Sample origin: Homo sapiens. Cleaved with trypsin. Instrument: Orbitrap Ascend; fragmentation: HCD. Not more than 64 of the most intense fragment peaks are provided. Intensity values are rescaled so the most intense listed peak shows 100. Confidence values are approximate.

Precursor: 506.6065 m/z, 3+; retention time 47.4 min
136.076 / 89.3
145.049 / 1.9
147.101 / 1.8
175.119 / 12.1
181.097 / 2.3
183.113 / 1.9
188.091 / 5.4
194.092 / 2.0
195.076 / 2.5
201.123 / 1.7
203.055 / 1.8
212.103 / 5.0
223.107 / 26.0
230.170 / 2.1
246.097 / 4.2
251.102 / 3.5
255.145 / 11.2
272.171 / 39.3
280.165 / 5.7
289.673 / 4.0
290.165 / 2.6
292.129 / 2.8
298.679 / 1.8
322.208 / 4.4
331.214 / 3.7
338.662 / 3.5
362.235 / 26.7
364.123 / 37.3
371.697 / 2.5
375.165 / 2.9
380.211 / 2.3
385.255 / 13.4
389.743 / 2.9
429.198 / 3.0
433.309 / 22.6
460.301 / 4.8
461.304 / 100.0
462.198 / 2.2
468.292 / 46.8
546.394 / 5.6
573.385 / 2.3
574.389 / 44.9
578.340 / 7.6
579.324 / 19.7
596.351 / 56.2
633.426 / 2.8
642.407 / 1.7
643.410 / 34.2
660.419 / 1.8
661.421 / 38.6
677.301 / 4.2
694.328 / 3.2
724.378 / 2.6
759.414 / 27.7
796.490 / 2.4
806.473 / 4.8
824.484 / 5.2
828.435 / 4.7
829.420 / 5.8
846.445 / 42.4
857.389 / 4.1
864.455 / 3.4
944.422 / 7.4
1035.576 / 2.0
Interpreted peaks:
b(2): 461.304
imm(Y): 136.076
y(5)-H3PO4: 596.351
y(4)-H3PO4: 468.292
b(3): 574.389
y(7)-H3PO4: 846.445
y(2): 272.171
b(4): 661.421
b(4)-H2O: 643.410
y(6)-H3PO4: 759.414
b(1): 362.235
int. SY-CO: 223.107
a(2): 433.309
y(3): 385.255
y(1): 175.119
y(2)-NH3: 255.145
y(7): 944.422
a(3): 546.394
b(5): 824.484
b(5)-H2O: 806.473
y(5)-NH3: 677.301
y(6): 857.389
int. SY: 251.102
y(5)-H2O++: 338.662
y(5): 694.328
y(6)++: 429.198
int. YQ: 292.129
a(4): 633.426
a(5): 796.490
y(6)-H3PO4++: 380.211
b(7)-H3PO4: 1035.576
int. IS-H2O: 183.113
y(5)-H3PO4++: 298.679
int. IS: 201.123
Assignment: [+304.2071]-GVISYQT[+79.9663]LPR, 99%
Mods: a TMTpro tag on the N-terminus and phosphorylation on T7; Chemical formula: C59[13C]7H110N15[15N]2O21P; Mass error: +0.1 ppm; Cleavages seen: 8 of 9; Source protein: Pleckstrin homology domain-containing family A member 5 (PLEKHA5, Q9HAU0); Position in protein: 432-441; Species: Homo sapiens; Residues the ladder does not order: Q6-T7